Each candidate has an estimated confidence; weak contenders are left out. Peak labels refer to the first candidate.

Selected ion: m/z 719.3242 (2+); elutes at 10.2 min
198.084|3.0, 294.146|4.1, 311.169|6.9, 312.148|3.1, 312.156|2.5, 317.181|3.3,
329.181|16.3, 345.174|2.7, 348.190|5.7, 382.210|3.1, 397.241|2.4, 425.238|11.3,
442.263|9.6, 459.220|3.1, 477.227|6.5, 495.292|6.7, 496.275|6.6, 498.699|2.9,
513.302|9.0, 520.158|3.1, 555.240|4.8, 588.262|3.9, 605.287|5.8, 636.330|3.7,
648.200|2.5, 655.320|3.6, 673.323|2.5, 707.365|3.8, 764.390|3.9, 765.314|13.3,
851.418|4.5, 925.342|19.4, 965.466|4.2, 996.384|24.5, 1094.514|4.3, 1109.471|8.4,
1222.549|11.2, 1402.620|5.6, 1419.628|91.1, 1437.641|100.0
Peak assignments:
198.084 → b2-H2O
311.169 → b3-H2O
312.156 → b3-NH3
329.181 → b3
348.190 → y3
425.238 → b4-NH3
442.263 → b4
459.220 → y4-H2O
477.227 → y4
495.292 → b5-H2O
496.275 → b5-NH3
498.699 → y8^2+
513.302 → b5
555.240 → y9^2+
588.262 → y5-NH3
605.287 → y5
655.320 → b6-H2O
673.323 → b6
765.314 → y6
925.342 → y7
996.384 → y8
1109.471 → y9
1222.549 → y10
1437.641 → precursor
First choice: QSILAC[Carbamidomethyl]C[Carbamidomethyl]QESNK, confident, 99%
Chemical formula: C56H96N18O22S2
Error: -3.4 ppm
Matched intensity: 66%
Bond coverage: 8 of 11
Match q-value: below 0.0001
Organism: Saccharomyces cerevisiae

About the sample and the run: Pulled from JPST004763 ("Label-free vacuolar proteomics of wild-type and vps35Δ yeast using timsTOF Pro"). Organism of origin: Saccharomyces cerevisiae. Vacuoles were isolated from wild-type and vps35 deletion Saccharomyces cerevisiae grown to stationary phase and analysed by label-free proteomics. The aim was to identify retromer cargoes that accumulate in vacuoles when the retromer subunit Vps35 is missing. Recorded for this sample: strain: BY4741; material: isolated vacuoles; genotype: vps35 deletion; time: stationary phase. The digesting enzyme was trypsin. Recorded on timsTOF Pro.